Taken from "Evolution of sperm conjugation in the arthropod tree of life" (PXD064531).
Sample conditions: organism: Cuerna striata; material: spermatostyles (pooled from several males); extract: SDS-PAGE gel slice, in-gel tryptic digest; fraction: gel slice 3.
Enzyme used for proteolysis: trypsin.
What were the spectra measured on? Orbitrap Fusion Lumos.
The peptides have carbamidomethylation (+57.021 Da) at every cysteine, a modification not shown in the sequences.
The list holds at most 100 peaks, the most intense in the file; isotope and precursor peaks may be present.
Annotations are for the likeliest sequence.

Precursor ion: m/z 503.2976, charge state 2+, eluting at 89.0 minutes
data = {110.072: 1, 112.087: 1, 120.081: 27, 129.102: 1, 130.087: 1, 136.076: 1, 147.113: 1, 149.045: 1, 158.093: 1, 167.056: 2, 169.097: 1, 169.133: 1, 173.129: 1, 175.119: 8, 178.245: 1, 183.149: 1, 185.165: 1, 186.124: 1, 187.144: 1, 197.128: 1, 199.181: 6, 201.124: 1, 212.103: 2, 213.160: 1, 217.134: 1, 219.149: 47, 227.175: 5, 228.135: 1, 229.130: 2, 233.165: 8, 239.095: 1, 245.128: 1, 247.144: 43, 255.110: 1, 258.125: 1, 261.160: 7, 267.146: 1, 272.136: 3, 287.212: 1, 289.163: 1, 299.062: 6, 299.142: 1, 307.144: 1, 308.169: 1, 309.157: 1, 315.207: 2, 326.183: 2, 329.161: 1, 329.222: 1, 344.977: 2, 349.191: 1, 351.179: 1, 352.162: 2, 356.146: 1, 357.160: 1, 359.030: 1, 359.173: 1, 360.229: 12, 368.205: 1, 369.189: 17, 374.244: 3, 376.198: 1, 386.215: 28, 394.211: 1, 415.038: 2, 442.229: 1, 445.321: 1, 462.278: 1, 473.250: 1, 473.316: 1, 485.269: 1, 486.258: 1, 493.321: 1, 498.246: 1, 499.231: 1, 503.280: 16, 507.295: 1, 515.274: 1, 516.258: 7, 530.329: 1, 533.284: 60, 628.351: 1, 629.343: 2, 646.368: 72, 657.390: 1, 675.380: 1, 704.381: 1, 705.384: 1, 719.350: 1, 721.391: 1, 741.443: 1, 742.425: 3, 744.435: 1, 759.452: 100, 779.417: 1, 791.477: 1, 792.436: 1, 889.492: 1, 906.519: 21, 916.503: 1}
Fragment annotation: 175.119 = y_1 +R | 289.163 = y_2 +N | 386.215 = y_3 +P | 533.284 = y_4 +F | 267.146 = y_4(2+) | 646.368 = y_5 +L | 759.452 = y_6 +I | 906.519 = y_7 +F | 247.144 = b_2 +VF | 360.229 = b_3 +I | 473.316 = b_4 +L | 158.093 = y_1-NH3 | 272.136 = y_2-NH3 | 368.205 = y_3-H2O | 369.189 = y_3-NH3 | 515.274 = y_4-H2O | 516.258 = y_4-NH3 | 629.343 = y_5-NH3 | 742.425 = y_6-NH3 | 889.492 = y_7-NH3 | 219.149 = a_2 | 445.321 = a_4 | 199.181 = IL-CO internal | 212.103 = PN internal | 217.134 = FP-CO internal | 227.175 = IL internal | 233.165 = FI-CO internal | 245.128 = FP internal | 261.160 = FI internal | 359.173 = FPN internal | 374.244 = FIL internal | 112.087 = Imm-R-NH3 | 120.081 = Imm-F
Possible identities:
1) VFILFPNR, probability 99%
Modified residues: none; Mass error: -0.1 ppm; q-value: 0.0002; Source protein: Amine oxidase domain-containing protein (g.20696, A0A1B6EVG2); Protein positions: 76-83; Order not fixed by the main ion series: none